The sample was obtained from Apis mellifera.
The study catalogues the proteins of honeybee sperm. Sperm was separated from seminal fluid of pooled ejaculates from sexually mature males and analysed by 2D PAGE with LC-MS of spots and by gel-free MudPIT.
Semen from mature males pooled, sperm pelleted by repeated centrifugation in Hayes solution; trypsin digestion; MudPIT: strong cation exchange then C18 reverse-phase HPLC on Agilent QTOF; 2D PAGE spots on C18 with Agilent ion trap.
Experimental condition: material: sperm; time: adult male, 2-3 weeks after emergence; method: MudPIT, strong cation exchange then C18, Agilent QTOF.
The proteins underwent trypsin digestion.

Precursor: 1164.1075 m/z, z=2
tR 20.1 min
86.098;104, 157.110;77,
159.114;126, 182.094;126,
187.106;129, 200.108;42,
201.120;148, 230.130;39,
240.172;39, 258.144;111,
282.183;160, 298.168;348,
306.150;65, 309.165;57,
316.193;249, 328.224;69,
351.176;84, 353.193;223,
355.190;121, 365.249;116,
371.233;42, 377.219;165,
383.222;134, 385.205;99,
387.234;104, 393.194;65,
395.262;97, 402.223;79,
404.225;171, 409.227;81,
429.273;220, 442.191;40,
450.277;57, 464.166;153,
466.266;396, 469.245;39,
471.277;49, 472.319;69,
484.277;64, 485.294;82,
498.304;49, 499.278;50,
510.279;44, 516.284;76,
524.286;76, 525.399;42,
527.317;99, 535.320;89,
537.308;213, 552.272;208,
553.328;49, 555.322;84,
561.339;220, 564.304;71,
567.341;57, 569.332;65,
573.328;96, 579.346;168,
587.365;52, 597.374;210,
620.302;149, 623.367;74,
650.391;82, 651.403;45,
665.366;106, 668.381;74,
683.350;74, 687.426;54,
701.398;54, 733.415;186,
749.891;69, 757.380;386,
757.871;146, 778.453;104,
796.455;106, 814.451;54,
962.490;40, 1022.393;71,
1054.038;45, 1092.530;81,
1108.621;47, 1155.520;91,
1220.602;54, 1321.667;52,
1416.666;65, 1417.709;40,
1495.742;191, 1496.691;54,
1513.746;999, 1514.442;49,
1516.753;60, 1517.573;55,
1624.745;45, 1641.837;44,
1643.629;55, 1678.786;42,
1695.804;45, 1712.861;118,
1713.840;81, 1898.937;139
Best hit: TTIISVAQPPVEETQISEAASR [0.99]
Modified residues: none
Error: -0.5 ppm
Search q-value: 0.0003
Precursor neutral mass: 2326.200 Da
Order taken from the database: T1-I3, P10-V11, T14-I16, S17-E18, A19-R22
Ion assignments: y4 = 404.225, y6 = 620.302, y9 = 962.490, y11 = 1220.602, y13 = 1416.666, y14 = 1513.746, y14++ = 757.380, y15 = 1641.837, y16 = 1712.861, y18 = 1898.937, b3 = 316.193, b4 = 429.273, b5 = 516.284, b8 = 814.451, y1-H2O = 157.110, y14-H2O = 1495.742, y14-NH3 = 1496.691, y15-NH3 = 1624.745, y16-NH3 = 1695.804, y20-H2O++ = 1054.038, b3-H2O = 298.168, b5-H2O = 498.304, b6-H2O = 597.374, b7-H2O = 668.381, b8-H2O = 796.455, internal SVA = 258.144, internal TII = 328.224, internal ISVA = 371.233, internal PPVEE = 552.272, immonium L/I = 86.098, y14++ isotope = 757.871, y16 isotope = 1713.840